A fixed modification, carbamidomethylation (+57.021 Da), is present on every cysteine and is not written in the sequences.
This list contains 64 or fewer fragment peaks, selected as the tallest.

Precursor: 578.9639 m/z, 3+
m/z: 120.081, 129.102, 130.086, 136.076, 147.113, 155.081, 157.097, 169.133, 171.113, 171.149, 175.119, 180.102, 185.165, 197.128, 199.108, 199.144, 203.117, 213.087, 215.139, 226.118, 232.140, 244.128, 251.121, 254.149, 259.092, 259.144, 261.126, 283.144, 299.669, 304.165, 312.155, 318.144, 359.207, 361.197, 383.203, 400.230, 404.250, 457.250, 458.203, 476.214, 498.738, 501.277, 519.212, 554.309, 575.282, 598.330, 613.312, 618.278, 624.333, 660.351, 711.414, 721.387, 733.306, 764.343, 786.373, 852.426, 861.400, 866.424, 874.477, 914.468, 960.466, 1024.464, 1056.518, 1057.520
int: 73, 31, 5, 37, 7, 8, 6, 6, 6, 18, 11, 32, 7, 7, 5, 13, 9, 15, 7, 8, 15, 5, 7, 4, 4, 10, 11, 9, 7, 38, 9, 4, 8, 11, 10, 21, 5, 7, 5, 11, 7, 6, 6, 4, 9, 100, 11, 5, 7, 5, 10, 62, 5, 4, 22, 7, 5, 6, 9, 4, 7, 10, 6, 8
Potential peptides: {"LM(ox)EEVDKYIPTPQR": "99%"}
Theoretical neutral mass: 1733.8658 Da; Mass error: +2.3 ppm; Explained intensity: 32%; Backbone bonds with an ion: 10 of 13; Protein: Elongation factor Tu (tuf, A3DJ00); Observed mass: 1733.870 Da; Residues whose order the peaks leave open: L1-M2, P12-Q13
Annotation: 175.12 -> y1, 400.23 -> y3, 501.28 -> y4, 598.33 -> y5, 299.67 -> y5^2, 711.41 -> y6, 874.48 -> y7, 261.13 -> b2, 519.21 -> b4, 618.28 -> b5, 733.31 -> b6, 861.40 -> b7, 1024.46 -> b8, 383.20 -> y3-NH3, 197.13 -> b2-CH4SO, 960.47 -> b8-CH4SO, 136.08 -> imm(Y)

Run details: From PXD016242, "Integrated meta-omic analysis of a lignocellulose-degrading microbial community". The sample: organism: SEM1b microbial consortium (Ruminiclostridium thermocellum, Coprothermobacter proteolyticus, Methanothermobacter thermautotrophicus and others); material: cells from culture; medium: spruce cellulose medium; time: 13 h. Enzyme: trypsin. Spectra were acquired by HCD fragmentation; the instrument was Q Exactive.